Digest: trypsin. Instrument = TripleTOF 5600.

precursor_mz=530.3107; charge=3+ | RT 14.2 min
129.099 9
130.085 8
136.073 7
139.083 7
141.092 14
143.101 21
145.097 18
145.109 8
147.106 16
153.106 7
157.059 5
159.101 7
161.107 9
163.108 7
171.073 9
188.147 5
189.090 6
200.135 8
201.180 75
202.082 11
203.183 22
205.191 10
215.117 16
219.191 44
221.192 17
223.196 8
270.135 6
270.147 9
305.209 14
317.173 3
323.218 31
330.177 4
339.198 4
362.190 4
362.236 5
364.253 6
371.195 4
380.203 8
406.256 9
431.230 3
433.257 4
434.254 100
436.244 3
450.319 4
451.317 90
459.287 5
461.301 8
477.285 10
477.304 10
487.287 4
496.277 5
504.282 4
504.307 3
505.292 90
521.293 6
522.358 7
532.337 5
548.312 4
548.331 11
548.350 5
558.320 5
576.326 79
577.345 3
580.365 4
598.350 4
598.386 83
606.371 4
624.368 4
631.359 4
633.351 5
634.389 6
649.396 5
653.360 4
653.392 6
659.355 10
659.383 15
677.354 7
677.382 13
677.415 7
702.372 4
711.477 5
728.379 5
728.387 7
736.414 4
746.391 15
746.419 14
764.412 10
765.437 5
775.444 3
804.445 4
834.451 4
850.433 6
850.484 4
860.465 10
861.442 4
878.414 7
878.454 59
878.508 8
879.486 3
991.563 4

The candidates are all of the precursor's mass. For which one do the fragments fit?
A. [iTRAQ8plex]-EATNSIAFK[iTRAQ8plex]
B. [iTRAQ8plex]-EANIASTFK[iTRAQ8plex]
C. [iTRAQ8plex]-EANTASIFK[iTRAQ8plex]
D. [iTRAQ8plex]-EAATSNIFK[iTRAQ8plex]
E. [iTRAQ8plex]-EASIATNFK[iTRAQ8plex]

Chosen: D ([iTRAQ8plex]-EAATSNIFK[iTRAQ8plex]). Ion matches (b and y): 4 for A, 4 for B, 6 for C, 9 for D and 4 for E.

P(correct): 0.99
Annotated peaks:
- internal SN, 202.08
- a1, 406.26
- b1, 434.25
- y1, 451.32
- a2, 477.30
- b2-H2O, 487.29
- b2, 505.29
- a3, 548.33
- b3-H2O, 558.32
- b3, 576.33
- y2, 598.39
- b4-H2O, 659.36
- b4, 677.38
- y3, 711.48
- a5, 736.41
- b5-H2O, 746.39
- b5, 764.41
- b6, 878.45